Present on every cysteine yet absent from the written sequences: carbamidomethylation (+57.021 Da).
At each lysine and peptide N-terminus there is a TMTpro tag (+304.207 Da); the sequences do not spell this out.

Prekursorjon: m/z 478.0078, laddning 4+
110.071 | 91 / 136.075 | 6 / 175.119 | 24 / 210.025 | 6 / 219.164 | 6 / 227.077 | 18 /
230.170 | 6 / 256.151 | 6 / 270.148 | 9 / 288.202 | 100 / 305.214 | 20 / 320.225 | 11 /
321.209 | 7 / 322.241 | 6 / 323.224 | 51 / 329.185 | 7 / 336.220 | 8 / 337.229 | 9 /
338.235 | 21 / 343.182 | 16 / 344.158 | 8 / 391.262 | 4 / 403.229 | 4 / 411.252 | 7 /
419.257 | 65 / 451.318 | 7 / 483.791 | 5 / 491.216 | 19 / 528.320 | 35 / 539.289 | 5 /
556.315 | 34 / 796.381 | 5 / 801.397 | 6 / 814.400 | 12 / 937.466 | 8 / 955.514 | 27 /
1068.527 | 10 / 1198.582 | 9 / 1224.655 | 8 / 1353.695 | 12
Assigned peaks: [(175.119, "y1 +R"), (288.202, "y2 +L"), (403.229, "y3 +D"), (483.791, "y5++ +MK"), (1224.655, "y7 +EE"), (1353.695, "y8 +E"), (419.257, "b1 +N"), (556.315, "b2 +H"), (343.182, "b3++ +E"), (814.400, "b4 +E"), (539.289, "b2-NH3"), (270.148, "b2-NH3++"), (391.262, "a1"), (528.320, "a2"), (110.071, "imm(H)"), (305.214, "whole tag")]
Likeliest peptide: NHEEEMKDLR
Certainty: very high, 99%
Alternative assignments: none
PTMs: only the fixed ones | Molecular formula: C68[13C]14H135N19[15N]4O26S | Mass error: +0.0 ppm | Explained intensity: 62% | Bonds covered: 8 of 9 | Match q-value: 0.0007 | Measured neutral mass: 1908.002 Da | Residues the ladder does not order: M6-K7

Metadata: Origin (species): Rattus norvegicus. Conditions of this sample: material: primary neurons. Protein cleavage by trypsin. The data come from Orbitrap Exploris 480. Peaks come from MaxQuant's processed lists, in which most multiply charged fragments are given as 1+.